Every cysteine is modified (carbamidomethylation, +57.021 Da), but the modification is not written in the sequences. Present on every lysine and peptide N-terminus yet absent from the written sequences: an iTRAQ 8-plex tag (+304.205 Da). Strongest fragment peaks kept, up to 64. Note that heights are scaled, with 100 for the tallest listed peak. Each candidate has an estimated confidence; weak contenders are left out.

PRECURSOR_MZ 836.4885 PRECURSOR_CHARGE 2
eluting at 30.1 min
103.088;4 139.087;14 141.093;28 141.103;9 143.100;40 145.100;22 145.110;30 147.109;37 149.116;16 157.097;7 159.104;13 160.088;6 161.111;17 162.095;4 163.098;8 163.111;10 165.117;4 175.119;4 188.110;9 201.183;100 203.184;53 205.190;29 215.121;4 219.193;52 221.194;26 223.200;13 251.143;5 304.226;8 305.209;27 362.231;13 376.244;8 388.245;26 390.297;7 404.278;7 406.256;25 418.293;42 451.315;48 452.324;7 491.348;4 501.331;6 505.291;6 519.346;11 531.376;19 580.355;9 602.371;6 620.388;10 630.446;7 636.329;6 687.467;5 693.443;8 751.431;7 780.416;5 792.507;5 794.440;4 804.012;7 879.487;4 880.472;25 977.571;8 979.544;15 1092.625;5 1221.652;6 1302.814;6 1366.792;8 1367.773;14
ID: TITMEVLEK
ID confidence: 99%
Calculated mass: 1670.9738 Da
Explained intensity: 25%
Cleavages seen: 8 of 8
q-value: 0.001
Species: Microcystis aeruginosa
Neutral mass: 1670.962 Da
Matched peaks:
y1: 451.315
y2: 580.355
y3: 693.443
y4: 792.507
b1: 406.256
b2: 519.346
b3: 620.388
b4: 751.431
b5: 880.472
b6: 979.544
b7: 1092.625
b8: 1221.652
y4-NH3^2+: 388.245
b2-H2O: 501.331
b3-H2O: 602.371
a2: 491.348
intact tag: 305.209

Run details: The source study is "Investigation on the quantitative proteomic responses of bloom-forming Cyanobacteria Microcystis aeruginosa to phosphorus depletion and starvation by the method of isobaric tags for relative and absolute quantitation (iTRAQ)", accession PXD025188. Sample species: Microcystis aeruginosa. Cells ground in liquid nitrogen, TCA/acetone precipitation, SDT lysis, FASP trypsin digestion, 8-plex iTRAQ labelling, pooled, SCX fractionation into 15 fractions, C18 nanoLC-MS/MS (60 min) on Q Exactive, positive mode, top-10 HCD. Recorded for this sample: strain: FACHB-905; material: cells; medium: BG-11 with varied phosphorus; time: 7 days; mixed conditions: phosphorus 5.4 mg/L (2 replicates), 0.054 mg/L (3 replicates), 0 mg/L (3 replicates); fraction: SCX fraction 6. The digest was prepared with trypsin. Recorded with HCD fragmentation (instrument: Q Exactive HF).